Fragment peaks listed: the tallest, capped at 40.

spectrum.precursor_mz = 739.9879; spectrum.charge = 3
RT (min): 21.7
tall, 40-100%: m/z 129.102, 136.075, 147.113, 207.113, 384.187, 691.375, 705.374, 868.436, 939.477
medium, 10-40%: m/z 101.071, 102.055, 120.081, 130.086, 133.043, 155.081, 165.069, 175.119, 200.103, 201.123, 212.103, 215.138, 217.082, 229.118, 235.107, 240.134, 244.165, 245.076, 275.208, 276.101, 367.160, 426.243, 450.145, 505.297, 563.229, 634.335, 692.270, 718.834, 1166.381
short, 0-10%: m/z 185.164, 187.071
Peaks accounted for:
  147.113 y1 +K
  275.208 y2 +K
  505.297 y4 +TE
  634.335 y5 +E
  705.374 y6 +A
  868.436 y7 +Y
  939.477 y8 +A
  450.145 b3 +(carb)-MQM(ox)
  563.229 b4 +L
  692.270 b5 +E
  1166.381 b9
  129.102 y1-H2O
  130.086 y1-NH3
  101.071 immonium Q
  102.055 immonium E
  136.075 immonium Y
Best match: (carb)-MQM(ox)LEDEDDLAYAETEKK (prob. 60%) or (carb)-M(ox)QMLEDEDDLAYAETEKK (prob. 35%)

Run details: The sample was obtained from Homo sapiens. Protease: trypsin. MS2 fragmentation method: HCD.